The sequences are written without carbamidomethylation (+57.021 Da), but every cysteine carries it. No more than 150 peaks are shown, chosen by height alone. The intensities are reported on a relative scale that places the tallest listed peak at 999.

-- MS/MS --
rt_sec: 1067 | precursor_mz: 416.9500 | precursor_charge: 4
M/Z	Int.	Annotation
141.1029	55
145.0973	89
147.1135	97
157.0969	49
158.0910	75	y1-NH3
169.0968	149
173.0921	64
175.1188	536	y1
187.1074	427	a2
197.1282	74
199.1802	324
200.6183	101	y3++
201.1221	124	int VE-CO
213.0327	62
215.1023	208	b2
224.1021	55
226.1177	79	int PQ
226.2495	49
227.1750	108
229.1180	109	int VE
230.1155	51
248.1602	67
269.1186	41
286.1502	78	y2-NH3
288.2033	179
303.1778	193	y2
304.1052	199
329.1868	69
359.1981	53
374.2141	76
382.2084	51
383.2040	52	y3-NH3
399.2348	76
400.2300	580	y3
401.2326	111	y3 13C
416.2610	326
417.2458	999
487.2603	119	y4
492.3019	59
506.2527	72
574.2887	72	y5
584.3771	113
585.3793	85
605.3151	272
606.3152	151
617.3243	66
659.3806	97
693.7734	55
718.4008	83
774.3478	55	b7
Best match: VDVEGHHYGPSSPQR (secure)
Modified residues: none | Formula: C71H105N23O24 | Calculated monoisotopic mass: 1663.7703 Da | Share of listed intensity explained: 40% | Protein's organism: Bos taurus | Precursor neutral mass: 1663.771 Da | Order taken from the database: V1-D2, V3-H7, Y8-P10

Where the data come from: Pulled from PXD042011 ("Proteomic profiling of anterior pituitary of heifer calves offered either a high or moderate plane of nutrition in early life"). Sample species: Bos taurus. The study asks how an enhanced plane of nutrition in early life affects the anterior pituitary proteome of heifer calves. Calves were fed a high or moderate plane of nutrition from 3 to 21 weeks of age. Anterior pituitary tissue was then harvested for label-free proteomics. Recorded for this sample: material: anterior pituitary; time: 21 weeks of age. Peptides were produced with trypsin as the protease. Note that the data were acquired on Q Exactive HF with HCD fragmentation.